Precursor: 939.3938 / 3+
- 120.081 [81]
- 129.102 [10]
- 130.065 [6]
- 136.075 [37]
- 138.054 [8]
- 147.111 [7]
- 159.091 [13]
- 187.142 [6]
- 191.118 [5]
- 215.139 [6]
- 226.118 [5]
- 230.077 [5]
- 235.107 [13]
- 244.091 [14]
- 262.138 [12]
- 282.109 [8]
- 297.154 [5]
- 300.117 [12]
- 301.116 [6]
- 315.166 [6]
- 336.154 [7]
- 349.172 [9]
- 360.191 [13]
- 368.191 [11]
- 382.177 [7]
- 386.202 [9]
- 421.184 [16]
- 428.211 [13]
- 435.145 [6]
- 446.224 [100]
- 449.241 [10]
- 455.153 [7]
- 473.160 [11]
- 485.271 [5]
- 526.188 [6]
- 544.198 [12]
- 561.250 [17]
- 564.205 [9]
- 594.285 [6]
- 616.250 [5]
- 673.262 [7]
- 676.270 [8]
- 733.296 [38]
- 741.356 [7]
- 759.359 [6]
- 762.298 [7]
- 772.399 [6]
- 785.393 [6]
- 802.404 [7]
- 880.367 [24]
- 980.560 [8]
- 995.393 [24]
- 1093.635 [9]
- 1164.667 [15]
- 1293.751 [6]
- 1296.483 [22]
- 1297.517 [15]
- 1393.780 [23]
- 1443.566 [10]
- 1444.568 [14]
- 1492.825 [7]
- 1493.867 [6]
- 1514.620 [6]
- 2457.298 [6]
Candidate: LTYAYFAGGDAGDAFD(-18.01)GFDFGDDPSDK 85%
Elemental formula: C128H166N28O45 | Calculated mass: 2815.1562 Da | Precursor mass error: +1.2 ppm | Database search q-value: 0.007 | Protein match: Fibrinogen gamma chain (FGG, P02679) | Location: 302-328
What each peak is:
- 120.081 [81] [imm(F)]
- 129.102 [10] [y1-H2O+]
- 130.065 [6] [n/a]
- 136.075 [37] [imm(Y)]
- 138.054 [8] [n/a]
- 147.111 [7] [y1+]
- 159.091 [13] [n/a]
- 187.142 [6] [a2+]
- 191.118 [5] [n/a]
- 215.139 [6] [b2+]
- 226.118 [5] [n/a]
- 230.077 [5] [int(GGD)]
- 235.107 [13] [int(YA)]
- 244.091 [14] [int(GDA)]
- 262.138 [12] [y2+]
- 282.109 [8] [int(DPS-H2O)]
- 297.154 [5] [n/a]
- 300.117 [12] [int(DPS)]
- 301.116 [6] [int(AGGD)]
- 315.166 [6] [n/a]
- 336.154 [7] [int(TYA)]
- 349.172 [9] [y3+]
- 360.191 [13] [b3-H2O+]
- 368.191 [11] [n/a]
- 382.177 [7] [int(AYF)]
- 386.202 [9] [n/a]
- 421.184 [16] [n/a]
- 428.211 [13] [y4-H2O+]
- 435.145 [6] [n/a]
- 446.224 [100] [y4+]
- 449.241 [10] [b4+]
- 455.153 [7] [n/a]
- 473.160 [11] [n/a]
- 485.271 [5] [n/a]
- 526.188 [6] [n/a]
- 544.198 [12] [n/a]
- 561.250 [17] [y5+]
- 564.205 [9] [n/a]
- 594.285 [6] [b5-H2O+]
- 616.250 [5] [n/a]
- 673.262 [7] [n/a]
- 676.270 [8] [y6+]
- 733.296 [38] [y7+]
- 741.356 [7] [b6-H2O+]
- 759.359 [6] [b6+]
- 762.298 [7] [n/a]
- 772.399 [6] [n/a]
- 785.393 [6] [n/a]
- 802.404 [7] [n/a]
- 880.367 [24] [y8+]
- 980.560 [8] [n/a]
- 995.393 [24] [y9+]
- 1093.635 [9] [n/a]
- 1164.667 [15] [n/a]
- 1293.751 [6] [n/a]
- 1296.483 [22] [y12+]
- 1297.517 [15] [n/a]
- 1393.780 [23] [n/a]
- 1443.566 [10] [y13+]
- 1444.568 [14] [y13+ 13C]
- 1492.825 [7] [n/a]
- 1493.867 [6] [n/a]
- 1514.620 [6] [y14+]
- 2457.298 [6] [n/a]

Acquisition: Sample species: Homo sapiens. Conditioned media (48 h supplement-free culture or L-PRF), 3 kDa ultrafiltration, BCA assay, 10 µg protein trypsin digested; 0.5 µg peptides on Ultimate 3000 nano-LC with Orbitrap Exploris 480, label-free quantitation. Sample details: material: L-PRF conditioned medium; extract: conditioned medium, 3 kDa ultrafiltration. Proteins were cut into peptides with trypsin. Ion dissociation was performed by HCD.